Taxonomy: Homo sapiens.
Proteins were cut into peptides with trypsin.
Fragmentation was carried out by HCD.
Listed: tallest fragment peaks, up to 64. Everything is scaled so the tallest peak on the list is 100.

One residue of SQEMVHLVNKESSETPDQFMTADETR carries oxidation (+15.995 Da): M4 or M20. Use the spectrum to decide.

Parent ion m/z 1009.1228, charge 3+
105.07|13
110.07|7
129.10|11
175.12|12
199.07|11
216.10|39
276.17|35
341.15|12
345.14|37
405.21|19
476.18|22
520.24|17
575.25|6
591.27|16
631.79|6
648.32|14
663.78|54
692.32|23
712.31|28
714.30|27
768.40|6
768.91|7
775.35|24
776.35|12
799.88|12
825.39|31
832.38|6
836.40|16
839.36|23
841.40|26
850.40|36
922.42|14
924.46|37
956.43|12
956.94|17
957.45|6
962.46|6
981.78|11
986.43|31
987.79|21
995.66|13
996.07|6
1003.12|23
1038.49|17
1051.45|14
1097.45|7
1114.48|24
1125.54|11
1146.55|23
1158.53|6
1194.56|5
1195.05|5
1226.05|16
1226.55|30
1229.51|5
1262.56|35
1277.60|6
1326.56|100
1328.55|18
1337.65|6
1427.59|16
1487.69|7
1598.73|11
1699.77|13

SQEMVHLVNKESSETPDQFM[Oxidation]TADETR, with M20 as the site. It is M20, and not M4, that fits y11++ at 663.78, b8+ at 924.46 and y11+ at 1326.56.

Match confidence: 99%
What each peak is: 110.07 [imm. H]; 175.12 [y1+]; 199.07 [b2-NH3+]; 216.10 [b2+]; 276.17 [y2+]; 341.15 [PDQ internal]; 345.14 [b3+]; 405.21 [y3+]; 476.18 [b4+]; 520.24 [y4+]; 575.25 [b5+]; 591.27 [y5+]; 631.79 [y11-CH4SO++]; 648.32 [b11++]; 663.78 [y11++]; 692.32 [y6+]; 712.31 [b6+]; 714.30 [y12++]; 775.35 [y7-CH4SO+]; 799.88 [b14++]; 825.39 [b7+]; 839.36 [y7+]; 841.40 [b15-H2O++]; 850.40 [b15++]; 924.46 [b8+]; 956.43 [b17++]; 956.94 [b17++ iso1]; 986.43 [y8+]; 987.79 [p-CH4SO+++]; 1003.12 [p-H2O+++]; 1038.49 [b9+]; 1051.45 [y18++]; 1097.45 [y9-NH3+]; 1114.48 [y9+]; 1158.53 [b20-H2O++]; 1226.05 [y21++]; 1226.55 [y21++ iso1]; 1229.51 [y10+]; 1262.56 [y11-CH4SO+]; 1326.56 [y11+]; 1427.59 [y12+]; 1598.73 [b14+]; 1699.77 [b15+]